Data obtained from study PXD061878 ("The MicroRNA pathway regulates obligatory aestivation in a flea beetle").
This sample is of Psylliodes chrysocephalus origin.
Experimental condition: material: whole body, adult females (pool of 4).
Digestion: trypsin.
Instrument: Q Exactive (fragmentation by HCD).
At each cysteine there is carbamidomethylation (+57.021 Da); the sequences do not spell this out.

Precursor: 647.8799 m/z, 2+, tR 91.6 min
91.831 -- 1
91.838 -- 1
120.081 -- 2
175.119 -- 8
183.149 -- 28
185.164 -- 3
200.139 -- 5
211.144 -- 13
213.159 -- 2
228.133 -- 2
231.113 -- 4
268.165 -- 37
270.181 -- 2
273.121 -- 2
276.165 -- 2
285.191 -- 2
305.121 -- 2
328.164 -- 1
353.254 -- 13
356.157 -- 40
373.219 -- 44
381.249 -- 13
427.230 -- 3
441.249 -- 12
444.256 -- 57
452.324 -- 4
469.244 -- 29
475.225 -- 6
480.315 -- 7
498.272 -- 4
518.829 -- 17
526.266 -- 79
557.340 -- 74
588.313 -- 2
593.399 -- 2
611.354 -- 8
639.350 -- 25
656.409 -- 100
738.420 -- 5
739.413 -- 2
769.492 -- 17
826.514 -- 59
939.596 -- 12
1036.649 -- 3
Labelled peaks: 175.119 [y(1)+ +R], 276.165 [y(2)+ +T], 373.219 [y(3)+ +P], 444.256 [y(4)+ +A], 557.340 [y(5)+ +L], 656.409 [y(6)+ +V], 769.492 [y(7)+ +L], 826.514 [y(8)+ +G], 939.596 [y(9)+ +L], 1036.649 [y(10)+ +P], 518.829 [y(10)++], 356.157 [b(3)+ +[Gln->pyro-Glu]-QFP], 469.244 [b(4)+ +L], 526.266 [b(5)+ +G], 639.350 [b(6)+ +L], 738.420 [b(7)+ +V], 427.230 [y(4)-NH3+], 231.113 [a(2)+], 328.164 [a(3)+], 441.249 [a(4)+], 498.272 [a(5)+], 611.354 [a(6)+], 183.149 [int(PL-CO)], 185.164 [int(LV-CO)], 211.144 [int(PL)], 213.159 [int(LV)], 268.165 [int(PLG)], 270.181 [int(GLV)], 381.249 [int(PLGL)], 480.315 [int(PLGLV)], 593.399 [int(PLGLVL)], 120.081 [immonium F]
Interpretation: [Gln->pyro-Glu]-QFPLGLVLAPTR (confident, 99%)
Modifications: cyclisation to pyroglutamate on the N-terminus
Mass error: +0.6 ppm
Bond coverage: 10 of 11
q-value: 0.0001
From protein: RNA helicase (PSYICH_LOCUS380, A0A9P0CH53)
Protein positions: 324-335